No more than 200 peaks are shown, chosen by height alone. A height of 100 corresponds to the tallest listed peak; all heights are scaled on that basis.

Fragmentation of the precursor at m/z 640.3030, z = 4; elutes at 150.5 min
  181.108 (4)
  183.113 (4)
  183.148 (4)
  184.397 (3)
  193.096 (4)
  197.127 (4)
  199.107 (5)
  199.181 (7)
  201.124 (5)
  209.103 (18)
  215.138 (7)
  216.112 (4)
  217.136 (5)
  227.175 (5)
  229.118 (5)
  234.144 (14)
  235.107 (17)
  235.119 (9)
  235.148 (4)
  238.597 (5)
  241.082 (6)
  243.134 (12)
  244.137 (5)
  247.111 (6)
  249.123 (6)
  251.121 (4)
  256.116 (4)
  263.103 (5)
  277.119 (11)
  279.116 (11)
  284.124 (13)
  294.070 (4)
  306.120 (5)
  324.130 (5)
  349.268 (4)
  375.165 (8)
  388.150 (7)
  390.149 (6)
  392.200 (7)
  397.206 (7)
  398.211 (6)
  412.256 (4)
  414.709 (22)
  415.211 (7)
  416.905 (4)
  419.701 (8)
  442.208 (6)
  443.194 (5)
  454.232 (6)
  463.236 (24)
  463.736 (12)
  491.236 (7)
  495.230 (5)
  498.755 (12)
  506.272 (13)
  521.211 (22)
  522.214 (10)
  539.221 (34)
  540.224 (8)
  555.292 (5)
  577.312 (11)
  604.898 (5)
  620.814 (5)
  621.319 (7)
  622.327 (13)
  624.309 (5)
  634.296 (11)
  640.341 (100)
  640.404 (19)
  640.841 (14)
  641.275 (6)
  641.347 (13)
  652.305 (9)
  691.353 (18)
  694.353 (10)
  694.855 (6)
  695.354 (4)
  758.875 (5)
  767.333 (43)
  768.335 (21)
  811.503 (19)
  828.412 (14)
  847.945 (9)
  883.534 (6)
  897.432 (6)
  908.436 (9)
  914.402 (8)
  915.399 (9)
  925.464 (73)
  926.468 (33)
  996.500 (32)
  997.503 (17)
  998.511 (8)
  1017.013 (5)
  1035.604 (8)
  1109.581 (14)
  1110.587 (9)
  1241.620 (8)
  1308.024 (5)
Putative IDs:
  HADNTIDFQEFMIAPHNAPSFR (confidence 99%)
Elemental formula: C114H164N32O34S; Monoisotopic mass: 2557.1808 Da; Precursor mass error: +0.8 ppm; Matched intensity: 62%; Bonds covered: 16 of 21; Species: Chlorobaculum tepidum
Matched peaks: {"181.108": "a2", "197.127": "int TI-18", "201.124": "int ID-28", "209.103": "b2", "215.138": "int TI", "229.118": "int ID", "235.107": "int SF", "235.119": "int PH", "249.123": "int EF-28", "251.121": "int FM-28", "263.103": "int DF", "277.119": "int EF", "279.116": "int FM", "306.120": "b3-18", "324.130": "b3", "375.165": "b7-18^2", "392.200": "int FMI", "414.709": "y7^2", "415.211": "y7^2 13C", "454.232": "y8-18^2", "463.236": "y8^2", "463.736": "y8^2 13C", "498.755": "y9^2", "506.272": "y4", "521.211": "b5-18", "522.214": "b5-18 13C", "539.221": "b5", "540.224": "b5 13C", "555.292": "y10^2", "577.312": "y5", "620.814": "y11^2", "621.319": "y11^2 13C", "624.309": "a6", "634.296": "b6-18", "652.305": "b6", "691.353": "y6", "694.353": "y12^2", "694.855": "y12^2 13C", "695.354": "y12^2 13C2", "758.875": "y13^2", "767.333": "b7", "768.335": "b7 13C", "828.412": "y7", "908.436": "y8-17", "914.402": "b8", "915.399": "b8 13C", "925.464": "y8", "926.468": "y8 13C", "996.500": "y9", "997.503": "y9 13C", "998.511": "y9 13C2", "1109.581": "y10", "1110.587": "y10 13C"}

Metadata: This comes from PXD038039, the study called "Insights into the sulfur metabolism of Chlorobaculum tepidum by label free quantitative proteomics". Sample species: Chlorobaculum tepidum TLS. Conditions of this sample: material: whole cell lysate; time: 40 hours post incubation. Proteolysis was carried out with trypsin. Fragmentation | HCD.